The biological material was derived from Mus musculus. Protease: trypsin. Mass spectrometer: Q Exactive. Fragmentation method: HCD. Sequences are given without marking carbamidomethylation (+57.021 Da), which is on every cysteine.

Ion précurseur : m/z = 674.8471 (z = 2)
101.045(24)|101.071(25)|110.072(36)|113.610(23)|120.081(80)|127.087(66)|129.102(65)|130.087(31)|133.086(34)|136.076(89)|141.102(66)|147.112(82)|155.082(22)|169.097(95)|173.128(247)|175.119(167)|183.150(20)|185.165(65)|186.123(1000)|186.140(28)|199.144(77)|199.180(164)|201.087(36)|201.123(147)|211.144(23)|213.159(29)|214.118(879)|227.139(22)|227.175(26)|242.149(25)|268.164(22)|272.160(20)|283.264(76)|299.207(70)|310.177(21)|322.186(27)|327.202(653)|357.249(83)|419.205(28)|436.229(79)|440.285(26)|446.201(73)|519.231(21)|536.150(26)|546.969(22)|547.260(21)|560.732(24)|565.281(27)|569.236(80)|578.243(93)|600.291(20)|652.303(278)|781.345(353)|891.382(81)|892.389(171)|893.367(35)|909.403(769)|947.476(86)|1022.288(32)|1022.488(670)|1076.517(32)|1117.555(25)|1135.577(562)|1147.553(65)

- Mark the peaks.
  175.119 y1
322.186 y2
436.229 y3
652.303 y5
781.345 y6
909.403 y7
1022.488 y8
1135.577 y9
214.118 b2
327.202 b3
440.285 b4
419.205 y3-NH3
547.260 y4-H2O
446.201 y7-H2O(2+)
1117.555 y9-H2O
310.177 b3-NH3
186.123 a2
299.207 a3
185.165 int VL-CO
199.180 int LI-CO
213.159 int VL
227.175 int LI
242.149 int IQ
101.071 Imm-Q
120.081 Imm-F

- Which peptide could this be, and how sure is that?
  NVLIQESENFR, near certain

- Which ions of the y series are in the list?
  y1, y2, y3, y5, y6, y7, y8 and y9.

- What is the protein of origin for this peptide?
  Liprin-alpha-2 (Ppfia2, Q8BSS9), residues 495 to 505.

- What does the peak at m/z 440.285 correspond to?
  The peak at m/z 440.285 is assigned to b4, which represents the first 4 residues (NVLI), charge 1+.

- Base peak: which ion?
  The peak at m/z 186.123 is the ion a2, which here means the first 2 residues (NV), charge 1+, minus CO.